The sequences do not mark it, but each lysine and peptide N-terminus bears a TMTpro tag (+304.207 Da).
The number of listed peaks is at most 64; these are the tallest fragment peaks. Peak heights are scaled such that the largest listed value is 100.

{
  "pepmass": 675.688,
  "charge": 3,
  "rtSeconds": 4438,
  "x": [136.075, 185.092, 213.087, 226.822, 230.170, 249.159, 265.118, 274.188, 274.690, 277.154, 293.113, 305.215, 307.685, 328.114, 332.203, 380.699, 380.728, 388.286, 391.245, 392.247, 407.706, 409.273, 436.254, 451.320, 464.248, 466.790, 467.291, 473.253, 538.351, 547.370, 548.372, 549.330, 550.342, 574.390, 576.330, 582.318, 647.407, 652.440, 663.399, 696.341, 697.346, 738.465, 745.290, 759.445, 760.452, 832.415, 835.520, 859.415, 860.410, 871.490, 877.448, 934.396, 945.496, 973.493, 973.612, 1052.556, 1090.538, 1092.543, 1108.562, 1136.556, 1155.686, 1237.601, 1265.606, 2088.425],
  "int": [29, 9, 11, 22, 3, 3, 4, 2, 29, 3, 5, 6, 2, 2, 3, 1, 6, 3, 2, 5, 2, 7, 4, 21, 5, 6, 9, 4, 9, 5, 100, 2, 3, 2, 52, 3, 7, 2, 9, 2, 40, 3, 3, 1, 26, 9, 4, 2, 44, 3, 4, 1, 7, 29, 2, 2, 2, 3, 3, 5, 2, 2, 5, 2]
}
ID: SW[Trp->Kynurenin]DYLYEPDPK (90%)
Formula: C82[13C]14H139N15[15N]4O28; Calculated monoisotopic mass: 2024.0388 Da; Precursor neutral mass: 2024.042 Da; Order not fixed by the main ion series: none
What each peak is: 136.075 imm Y; 185.092 internal-PD-CO; 213.087 internal-PD; 249.159 internal-YL-CO; 265.118 internal-YE-CO; 274.690 y2 2+; 277.154 internal-YL; 293.113 internal-YE; 305.215 cleaved tag; 332.203 y3 2+; 380.728 y4 2+; 392.247 b1; 451.320 y1; 548.372 y2; 582.318 b2; 663.399 y3; 697.346 b3; 760.452 y4; 832.415 a4; 860.410 b4; 871.490 y5-H2O; 945.496 a5; 973.493 b5; 1052.556 y6; 1108.562 a6; 1136.556 b6; 1237.601 a7; 1265.606 b7

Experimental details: The digesting enzyme was trypsin. Analysis was carried out on Orbitrap Fusion Lumos.